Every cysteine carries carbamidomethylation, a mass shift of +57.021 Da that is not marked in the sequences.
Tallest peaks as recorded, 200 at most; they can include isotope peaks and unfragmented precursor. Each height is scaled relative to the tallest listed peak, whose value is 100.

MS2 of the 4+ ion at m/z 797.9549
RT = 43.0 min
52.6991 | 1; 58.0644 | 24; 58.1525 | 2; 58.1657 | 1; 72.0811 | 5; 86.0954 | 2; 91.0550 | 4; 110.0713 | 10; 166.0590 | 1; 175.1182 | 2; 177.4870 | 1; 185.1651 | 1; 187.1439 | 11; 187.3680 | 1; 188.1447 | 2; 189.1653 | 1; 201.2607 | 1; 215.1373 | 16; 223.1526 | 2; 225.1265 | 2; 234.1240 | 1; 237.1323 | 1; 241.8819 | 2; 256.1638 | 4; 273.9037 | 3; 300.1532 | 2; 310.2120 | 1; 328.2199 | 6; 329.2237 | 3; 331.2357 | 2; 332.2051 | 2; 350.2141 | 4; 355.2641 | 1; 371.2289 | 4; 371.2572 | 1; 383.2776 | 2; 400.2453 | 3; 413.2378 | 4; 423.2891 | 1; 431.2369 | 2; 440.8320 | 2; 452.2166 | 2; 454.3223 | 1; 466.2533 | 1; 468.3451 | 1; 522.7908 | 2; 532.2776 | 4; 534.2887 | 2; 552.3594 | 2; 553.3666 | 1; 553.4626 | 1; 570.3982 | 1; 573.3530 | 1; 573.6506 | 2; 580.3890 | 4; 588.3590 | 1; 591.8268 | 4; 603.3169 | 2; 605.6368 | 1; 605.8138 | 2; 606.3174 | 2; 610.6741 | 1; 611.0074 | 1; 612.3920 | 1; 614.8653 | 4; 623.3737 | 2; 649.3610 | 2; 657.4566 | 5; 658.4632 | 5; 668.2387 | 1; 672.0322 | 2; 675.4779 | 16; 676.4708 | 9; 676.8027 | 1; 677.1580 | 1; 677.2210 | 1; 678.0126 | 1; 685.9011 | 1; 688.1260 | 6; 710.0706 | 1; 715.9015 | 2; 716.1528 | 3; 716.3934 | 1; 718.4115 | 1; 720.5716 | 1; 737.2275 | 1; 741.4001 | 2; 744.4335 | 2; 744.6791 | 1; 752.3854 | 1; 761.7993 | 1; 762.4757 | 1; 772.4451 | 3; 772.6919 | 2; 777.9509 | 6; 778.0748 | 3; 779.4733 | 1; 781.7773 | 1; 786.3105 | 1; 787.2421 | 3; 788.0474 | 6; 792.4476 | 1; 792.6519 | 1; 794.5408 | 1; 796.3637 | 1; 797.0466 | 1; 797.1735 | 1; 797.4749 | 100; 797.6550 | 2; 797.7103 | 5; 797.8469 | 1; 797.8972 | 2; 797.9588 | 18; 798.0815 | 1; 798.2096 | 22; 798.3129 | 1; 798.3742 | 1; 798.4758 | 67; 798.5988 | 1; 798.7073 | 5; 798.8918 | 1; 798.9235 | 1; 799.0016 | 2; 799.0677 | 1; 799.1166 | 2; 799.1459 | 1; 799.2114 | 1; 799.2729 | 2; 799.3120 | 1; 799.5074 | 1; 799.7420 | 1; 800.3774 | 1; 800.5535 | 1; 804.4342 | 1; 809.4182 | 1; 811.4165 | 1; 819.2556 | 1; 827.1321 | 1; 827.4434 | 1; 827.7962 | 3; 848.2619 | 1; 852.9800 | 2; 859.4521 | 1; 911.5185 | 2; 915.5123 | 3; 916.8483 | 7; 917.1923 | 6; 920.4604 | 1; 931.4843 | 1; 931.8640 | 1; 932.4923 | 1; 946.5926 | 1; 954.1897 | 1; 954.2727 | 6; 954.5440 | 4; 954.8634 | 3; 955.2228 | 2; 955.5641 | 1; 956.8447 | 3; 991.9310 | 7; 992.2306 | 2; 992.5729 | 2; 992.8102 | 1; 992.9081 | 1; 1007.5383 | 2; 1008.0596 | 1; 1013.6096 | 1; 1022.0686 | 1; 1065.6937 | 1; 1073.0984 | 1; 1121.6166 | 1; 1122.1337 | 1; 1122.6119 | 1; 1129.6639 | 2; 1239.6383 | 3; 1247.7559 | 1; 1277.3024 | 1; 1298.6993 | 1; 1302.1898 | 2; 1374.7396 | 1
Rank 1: TLLLGVLHVLDALLVHIEGHLQSLATQQR via the M+1 peak, possible or TLLLGVLHVLDALLVHIEGHLQ(deam)SLATQQR, unlikely
Deamidation and a 13C precursor both add about 1 Da.
What each peak is for the leading candidate: 175.1182: y1, 431.2369: y3, 532.2776: y4, 603.3169: y5, 716.3934: y6, 931.4843: y8, 466.2533: y8++, 522.7908: y9++, 809.4182: y14++, 915.5123: y16++, 610.6741: y16+++, 1007.5383: y18++, 672.0322: y18+++, 1121.6166: y20++, 954.1897: y26+++, 715.9015: y26++++, 772.4451: y28++++, 215.1373: b2, 328.2199: b3, 946.5926: b9, 623.3737: b12++, 310.2120: b3-H2O, 423.2891: b4-H2O, 187.1439: a2, 797.7103: precursor++++, 300.1532: LDA internal, 350.2141: VLH internal, 413.2378: LDAL internal, 72.0811: immonium V, 86.0954: immonium L/I, 110.0713: immonium H, 188.1447: a2 isotope, 329.2237: b3 isotope, 611.0074: y16+++ isotope, 716.1528: y26++++ isotope, 772.6919: y28++++ isotope, 797.9588: precursor++++ isotope, 798.2096: precursor++++ 2nd isotope, 932.4923: y8 isotope

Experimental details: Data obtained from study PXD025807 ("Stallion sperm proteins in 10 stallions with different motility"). Source species: Equus caballus. Recorded for this sample: material: spermatozoa; method: reversed-phase UHPLC, positive ESI, Q-TOF, auto MS/MS, label-free. Proteolysis: trypsin. The data were collected using CID fragmentation.